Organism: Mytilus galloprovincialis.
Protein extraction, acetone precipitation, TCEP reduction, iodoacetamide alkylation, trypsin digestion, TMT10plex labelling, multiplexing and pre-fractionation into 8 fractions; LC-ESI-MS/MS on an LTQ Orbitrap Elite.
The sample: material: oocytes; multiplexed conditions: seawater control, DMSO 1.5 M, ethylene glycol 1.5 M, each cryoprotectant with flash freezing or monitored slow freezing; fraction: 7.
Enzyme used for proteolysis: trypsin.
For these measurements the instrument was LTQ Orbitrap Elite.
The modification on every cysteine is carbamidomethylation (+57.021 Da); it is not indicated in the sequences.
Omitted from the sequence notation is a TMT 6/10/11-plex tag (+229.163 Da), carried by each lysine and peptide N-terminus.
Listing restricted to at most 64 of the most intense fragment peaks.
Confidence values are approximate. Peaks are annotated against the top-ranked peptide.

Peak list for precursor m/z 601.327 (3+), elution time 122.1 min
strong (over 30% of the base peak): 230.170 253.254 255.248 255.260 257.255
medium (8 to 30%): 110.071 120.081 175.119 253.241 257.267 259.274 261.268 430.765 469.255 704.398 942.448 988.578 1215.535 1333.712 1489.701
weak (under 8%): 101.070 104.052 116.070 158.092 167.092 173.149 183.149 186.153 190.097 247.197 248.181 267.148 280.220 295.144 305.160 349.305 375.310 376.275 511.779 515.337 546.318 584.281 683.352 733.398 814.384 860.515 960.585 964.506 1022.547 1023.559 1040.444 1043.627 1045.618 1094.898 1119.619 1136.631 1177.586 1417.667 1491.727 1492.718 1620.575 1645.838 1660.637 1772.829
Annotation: 175.119 = y1, 469.255 = y3, 584.281 = y4, 683.352 = y5, 814.384 = y6, 942.448 = y7, 1215.535 = y10, 860.515 = b4, 430.765 = b4++, 988.578 = b5, 1119.619 = b6, 1333.712 = b8, 158.092 = y1-NH3, 305.160 = y2-NH3, 1040.444 = y8-NH3, 960.585 = a5, 101.070 = Imm-Q, 104.052 = Imm-M, 120.081 = Imm-F, 230.170 = intact tag
Potential peptides: {"KSADQMVDFFR": "99%"}
Formula: C75[13C]8H130N18[15N]2O22S | Share of listed intensity explained: 29% | Measured neutral mass: 1800.959 Da | Cleavage: one end was not made by the enzyme | Order taken from the database: S2-D4